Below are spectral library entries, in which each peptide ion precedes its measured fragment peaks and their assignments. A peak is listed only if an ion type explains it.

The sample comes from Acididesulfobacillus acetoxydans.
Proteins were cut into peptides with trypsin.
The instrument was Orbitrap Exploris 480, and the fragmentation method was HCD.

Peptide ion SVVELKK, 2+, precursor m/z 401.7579
715.477; 27 (y6) / 616.406; 767 (y5) / 598.394; 19 (y5-H2O) / 517.338; 182 (y4) / 499.327; 47 (y4-H2O)
415.220; 16 (b4) / 388.294; 125 (y3) / 358.243; 24 (y6++) / 342.204; 41 (int(VEL)) / 308.706; 76 (y5++)
286.177; 20 (b3) / 275.209; 99 (y2) / 257.198; 17 (y2-H2O) / 242.187; 111 (int(LK)) / 229.119; 89 (int(VE))
201.125; 20 (int(VE-CO)) / 187.109; 313 (b2) / 159.114; 999 (a2) / 147.114; 73 (y1) / 130.087; 34 (y1-NH3)
129.103; 246 (y1-H2O)
Reliability: near certain, 99%

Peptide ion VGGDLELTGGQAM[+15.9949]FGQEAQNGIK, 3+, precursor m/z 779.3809
1309.631; 123 (y12) / 1238.595; 178 (y11) / 1098.549; 278 (b12) / 1091.555; 784 (y10) / 1074.529; 135 (y10-NH3)
1027.511; 214 (b11) / 944.485; 999 (y9) / 927.458; 190 (y9-NH3) / 887.464; 277 (y8) / 870.439; 127 (y8-NH3)
785.411; 116 (b8) / 767.398; 165 (b8-H2O) / 759.404; 532 (y7) / 684.361; 214 (b7) / 630.361; 479 (y6)
571.276; 277 (b6) / 559.323; 165 (y5) / 442.233; 132 (b5) / 431.263; 236 (y4) / 414.237; 142 (y4-NH3)
344.157; 96 (int(TGGQ)) / 343.163; 143 (int(GGDL)) / 329.148; 222 (b4) / 317.220; 133 (y3) / 243.108; 92 (int(QN))
219.081; 90 (int(AM[+15.9949])) / 186.088; 88 (int(GQ)) / 157.098; 88 (b2) / 147.114; 177 (y1) / 129.103; 118 (a2)
120.081; 397 (Imm-F) / 101.072; 98 (Imm-Q)
Reliability: near certain, 99%